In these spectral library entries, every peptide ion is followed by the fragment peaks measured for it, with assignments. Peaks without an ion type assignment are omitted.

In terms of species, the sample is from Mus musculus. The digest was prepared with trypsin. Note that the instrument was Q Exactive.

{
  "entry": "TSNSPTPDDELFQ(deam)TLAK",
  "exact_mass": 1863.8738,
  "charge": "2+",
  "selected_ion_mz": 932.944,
  "mz": [129.102, 147.112, 161.092, 171.112, 174.088, 185.092, 189.087, 199.107, 202.082, 213.087, 218.149, 328.113, 390.162, 432.281, 561.325, 570.240, 639.315, 708.391, 1277.621, 1475.717],
  "rel_int": [38, 48, 37, 59, 32, 36, 71, 49, 89, 40, 37, 38, 59, 60, 38, 49, 41, 51, 100, 48],
  "ion": ["y1-18", "y1", "a2", "internal PT-28", "internal SN-28", "internal SP", "b2", "internal PT", "internal SN", "internal PD", "y2", "internal PDD", "b4", "y4", "y5", "internal PDDEL", "y11^2+", "y6", "y11", "y13"]
}
ID confidence: 99%

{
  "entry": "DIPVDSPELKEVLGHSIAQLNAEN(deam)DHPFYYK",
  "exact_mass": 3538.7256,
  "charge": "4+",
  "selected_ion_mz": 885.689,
  "mz": [101.071, 102.055, 110.072, 129.102, 130.086, 136.076, 147.113, 169.133, 195.087, 197.128, 199.107, 200.103, 201.123, 203.066, 217.133, 227.102, 229.118, 245.128, 253.092, 310.176, 312.155, 314.134, 326.170, 340.186, 399.187, 408.192, 427.713, 429.161, 473.240, 542.738, 620.307, 642.778, 717.360, 854.418, 969.438, 1084.476, 1094.565, 1213.515, 1284.556, 1398.594, 1710.767],
  "rel_int": [4, 4, 23, 21, 8, 8, 13, 59, 4, 26, 2, 4, 100, 2, 3, 11, 8, 7, 5, 10, 22, 4, 4, 5, 12, 6, 2, 4, 7, 5, 5, 4, 25, 9, 8, 11, 4, 6, 5, 7, 4],
  "ion": ["Q immonium", "E immonium", "H immonium", "y1-18", "y1-17", "Y immonium", "y1", "internal PV-28", "internal GH", "internal PV", "internal PE-28", "internal AQ", "a2", "internal DS", "internal PF-28", "internal PE", "b2", "internal PF", "internal DH", "y2", "internal PVD", "internal SPE", "b3", "internal PEL", "internal PVDS", "internal PFY", "y6^2+", "internal DSPE", "y3", "y8^2+", "y4", "y10^2+", "y5", "y6", "y7", "y8", "b10", "y9", "y10", "y11", "y14"]
}
ID confidence: 98%

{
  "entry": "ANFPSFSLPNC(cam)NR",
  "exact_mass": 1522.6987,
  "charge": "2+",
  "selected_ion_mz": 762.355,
  "mz": [120.081, 157.097, 158.092, 167.081, 169.061, 175.119, 185.092, 186.087, 212.102, 314.149, 332.159, 333.156, 419.190, 643.262, 660.287, 773.372, 860.402, 1007.468, 1094.504, 1174.532, 1191.554],
  "rel_int": [72, 13, 12, 17, 20, 23, 25, 100, 5, 14, 10, 9, 8, 20, 87, 16, 44, 19, 26, 8, 39],
  "ion": ["F immonium", "internal PS-28", "a2", "internal PS-18", "b2-17", "y1", "internal PS", "b2", "internal PN", "internal FPS-18", "internal FPS", "b3", "internal PSFS", "y5-17", "y5", "y6", "y7", "y8", "y9", "y10-17", "y10"]
}
ID confidence: 99%